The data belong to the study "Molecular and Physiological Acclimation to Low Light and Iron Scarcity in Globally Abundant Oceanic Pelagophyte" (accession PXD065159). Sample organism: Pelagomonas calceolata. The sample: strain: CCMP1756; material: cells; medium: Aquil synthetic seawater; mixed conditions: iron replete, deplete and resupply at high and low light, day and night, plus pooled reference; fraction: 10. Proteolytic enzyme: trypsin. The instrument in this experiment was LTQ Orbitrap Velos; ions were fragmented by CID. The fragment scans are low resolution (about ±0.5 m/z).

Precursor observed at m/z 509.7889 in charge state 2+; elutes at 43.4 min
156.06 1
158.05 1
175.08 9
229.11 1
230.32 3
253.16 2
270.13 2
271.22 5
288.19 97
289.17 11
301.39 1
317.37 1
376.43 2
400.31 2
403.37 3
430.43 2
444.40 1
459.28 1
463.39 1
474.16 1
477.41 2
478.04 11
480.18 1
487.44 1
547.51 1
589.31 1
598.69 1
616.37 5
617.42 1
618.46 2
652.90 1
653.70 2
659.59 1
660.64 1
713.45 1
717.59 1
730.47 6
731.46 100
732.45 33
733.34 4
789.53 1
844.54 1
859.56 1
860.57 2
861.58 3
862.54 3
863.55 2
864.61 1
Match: (+229.16)-SIGEDIR
Probability: 0.90
Other contenders: (+229.16)-AVSEDLR - 0.05
The fragments do not clearly separate these candidates.
Modifications: a TMT 6/10/11-plex tag on the N-terminus | Theoretical neutral mass: 1017.5658 Da | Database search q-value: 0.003 | From protein: RNA helicase (PCAL00307_LOCUS18926, A0A6S8XKR8) | Precursor neutral mass: 1017.563 Da | Residues the ladder does not order: S1-I2, G3-E4
Peak identities (best match): 175.08 = y1 | 271.22 = y2-NH3 | 288.19 = y2 | 403.37 = y3 | 430.43 = b2 | 616.37 = b4 | 617.42 = b4 iso1 | 731.46 = b5 | 732.45 = b5 iso1